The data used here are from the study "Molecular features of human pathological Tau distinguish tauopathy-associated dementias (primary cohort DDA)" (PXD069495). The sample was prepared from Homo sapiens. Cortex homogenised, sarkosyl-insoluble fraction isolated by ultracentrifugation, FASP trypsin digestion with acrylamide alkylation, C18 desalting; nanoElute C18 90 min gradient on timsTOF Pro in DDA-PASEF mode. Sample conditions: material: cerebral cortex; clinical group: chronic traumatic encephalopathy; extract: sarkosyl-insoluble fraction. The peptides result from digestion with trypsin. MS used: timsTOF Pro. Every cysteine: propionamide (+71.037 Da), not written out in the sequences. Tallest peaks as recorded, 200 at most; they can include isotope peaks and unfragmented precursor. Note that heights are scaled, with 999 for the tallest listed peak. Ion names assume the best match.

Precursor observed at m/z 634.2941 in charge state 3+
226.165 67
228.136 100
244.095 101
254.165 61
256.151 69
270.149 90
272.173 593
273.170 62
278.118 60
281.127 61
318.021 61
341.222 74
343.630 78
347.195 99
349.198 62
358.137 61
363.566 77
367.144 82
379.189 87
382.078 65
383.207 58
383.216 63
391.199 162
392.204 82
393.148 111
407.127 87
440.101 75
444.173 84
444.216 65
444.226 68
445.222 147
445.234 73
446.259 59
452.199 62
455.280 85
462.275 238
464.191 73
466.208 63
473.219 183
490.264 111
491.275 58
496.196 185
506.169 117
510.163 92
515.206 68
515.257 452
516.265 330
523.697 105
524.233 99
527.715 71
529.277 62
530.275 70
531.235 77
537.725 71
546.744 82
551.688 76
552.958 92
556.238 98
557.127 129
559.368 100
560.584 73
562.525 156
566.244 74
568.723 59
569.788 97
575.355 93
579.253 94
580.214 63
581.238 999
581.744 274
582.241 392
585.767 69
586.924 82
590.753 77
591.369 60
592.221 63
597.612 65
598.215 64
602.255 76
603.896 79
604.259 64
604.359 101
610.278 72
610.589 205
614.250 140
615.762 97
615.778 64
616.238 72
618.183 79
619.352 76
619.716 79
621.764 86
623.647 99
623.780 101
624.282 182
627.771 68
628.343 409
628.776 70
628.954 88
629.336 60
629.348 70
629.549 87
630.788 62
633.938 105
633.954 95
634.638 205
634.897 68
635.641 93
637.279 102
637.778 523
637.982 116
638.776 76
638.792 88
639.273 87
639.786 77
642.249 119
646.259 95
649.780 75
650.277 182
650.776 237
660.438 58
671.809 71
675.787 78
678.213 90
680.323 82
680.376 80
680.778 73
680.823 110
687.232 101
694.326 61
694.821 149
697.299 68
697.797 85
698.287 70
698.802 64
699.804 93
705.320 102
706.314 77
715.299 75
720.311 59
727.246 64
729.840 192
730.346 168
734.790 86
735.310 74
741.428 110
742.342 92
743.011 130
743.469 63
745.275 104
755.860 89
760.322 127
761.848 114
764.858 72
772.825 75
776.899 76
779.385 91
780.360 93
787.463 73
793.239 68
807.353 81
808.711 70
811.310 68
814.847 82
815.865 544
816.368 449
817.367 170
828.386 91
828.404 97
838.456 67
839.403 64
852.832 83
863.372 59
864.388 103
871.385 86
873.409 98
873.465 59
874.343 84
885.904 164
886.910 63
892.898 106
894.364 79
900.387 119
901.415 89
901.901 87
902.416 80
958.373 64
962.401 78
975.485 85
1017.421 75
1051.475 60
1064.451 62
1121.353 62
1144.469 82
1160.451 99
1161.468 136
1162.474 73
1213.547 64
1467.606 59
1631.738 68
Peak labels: {"272.173": "y2 +PR", "444.226": "y4 +GD", "515.257": "y5 +A", "628.343": "y6 +I", "741.428": "y7 +L", "530.275": "y10++ +FGN", "649.780": "y12++ +GE[+52.9115]", "706.314": "y13++ +L", "901.415": "y17++", "490.264": "b5", "1160.451": "b11", "838.456": "y8-NH3", "697.299": "y13-H2O++", "697.797": "y13-NH3++", "864.388": "y16-NH3++", "892.898": "y17-NH3++", "462.275": "a5"}
Proposed peptides:
- VGGYILGEFGNLIAGDPR with an iron(III) ion in place of three protons (+52.911 Da) (unlocalised) | possible, 40%